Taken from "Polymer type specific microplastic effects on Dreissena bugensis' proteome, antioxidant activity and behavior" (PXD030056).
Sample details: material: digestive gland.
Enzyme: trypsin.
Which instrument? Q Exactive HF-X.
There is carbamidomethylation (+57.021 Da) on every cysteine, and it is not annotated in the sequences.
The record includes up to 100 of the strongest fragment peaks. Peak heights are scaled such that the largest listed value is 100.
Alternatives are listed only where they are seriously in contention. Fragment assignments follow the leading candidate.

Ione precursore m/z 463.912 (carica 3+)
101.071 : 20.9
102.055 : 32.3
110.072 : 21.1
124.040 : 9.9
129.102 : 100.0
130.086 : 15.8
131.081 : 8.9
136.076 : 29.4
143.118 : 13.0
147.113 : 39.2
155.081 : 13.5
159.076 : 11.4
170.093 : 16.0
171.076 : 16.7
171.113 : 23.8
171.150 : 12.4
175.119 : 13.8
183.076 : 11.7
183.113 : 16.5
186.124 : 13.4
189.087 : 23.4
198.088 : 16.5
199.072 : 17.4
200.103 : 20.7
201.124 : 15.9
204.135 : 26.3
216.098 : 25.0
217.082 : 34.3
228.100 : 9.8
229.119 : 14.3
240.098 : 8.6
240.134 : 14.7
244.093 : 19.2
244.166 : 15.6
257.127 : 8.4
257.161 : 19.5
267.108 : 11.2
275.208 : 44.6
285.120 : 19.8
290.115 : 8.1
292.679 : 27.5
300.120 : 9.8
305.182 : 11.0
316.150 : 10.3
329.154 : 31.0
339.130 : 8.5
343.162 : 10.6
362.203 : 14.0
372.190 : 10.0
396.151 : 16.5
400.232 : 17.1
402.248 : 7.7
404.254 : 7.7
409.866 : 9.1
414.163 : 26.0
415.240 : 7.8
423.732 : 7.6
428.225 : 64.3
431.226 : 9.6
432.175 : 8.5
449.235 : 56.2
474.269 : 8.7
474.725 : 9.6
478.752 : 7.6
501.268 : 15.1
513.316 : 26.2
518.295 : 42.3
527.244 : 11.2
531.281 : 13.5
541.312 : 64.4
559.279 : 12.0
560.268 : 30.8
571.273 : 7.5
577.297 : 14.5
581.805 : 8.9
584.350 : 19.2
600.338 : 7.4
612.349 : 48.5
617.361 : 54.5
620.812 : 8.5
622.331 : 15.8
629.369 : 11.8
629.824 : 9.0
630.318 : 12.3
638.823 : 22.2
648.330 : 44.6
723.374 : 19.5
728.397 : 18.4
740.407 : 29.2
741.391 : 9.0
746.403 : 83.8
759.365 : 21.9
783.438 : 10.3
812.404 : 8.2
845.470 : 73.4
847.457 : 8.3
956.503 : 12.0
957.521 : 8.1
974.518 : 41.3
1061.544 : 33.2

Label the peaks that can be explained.
147.113 -> y1 +K, 275.208 -> y2 +K, 404.254 -> y3 +E, 518.295 -> y4 +N, 617.361 -> y5 +V, 746.403 -> y6 +E, 845.470 -> y7 +V, 974.518 -> y8 +E, 1061.544 -> y9 +S, 531.281 -> y9++, 581.805 -> y10++ +T, 638.823 -> y12++ +GG, 171.113 -> b2 +IG, 129.102 -> y1-H2O, 130.086 -> y1-NH3, 501.268 -> y4-NH3, 600.338 -> y5-NH3, 728.397 -> y6-H2O, 956.503 -> y8-H2O, 478.752 -> y8-H2O++, 629.824 -> y12-H2O++, 630.318 -> y12-NH3++, 527.244 -> b6-H2O, 143.118 -> a2, 198.088 -> GGT-H2O internal, 216.098 -> GGT internal, 316.150 -> SEV internal, 343.162 -> EVN internal, 372.190 -> NEK internal, 102.055 -> imm. E

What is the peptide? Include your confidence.
IGGTSEVEVNEKK [almost certain, 99%]
Likely interfering peptide: GRDVIAQAQSGTGK [z=3] - 204.135 -> y2, 305.182 -> y3, 362.203 -> y4, 428.225 -> b4, 449.235 -> y5, 541.312 -> b5, 577.297 -> y6, 612.349 -> b6, 648.330 -> y7, 740.407 -> b7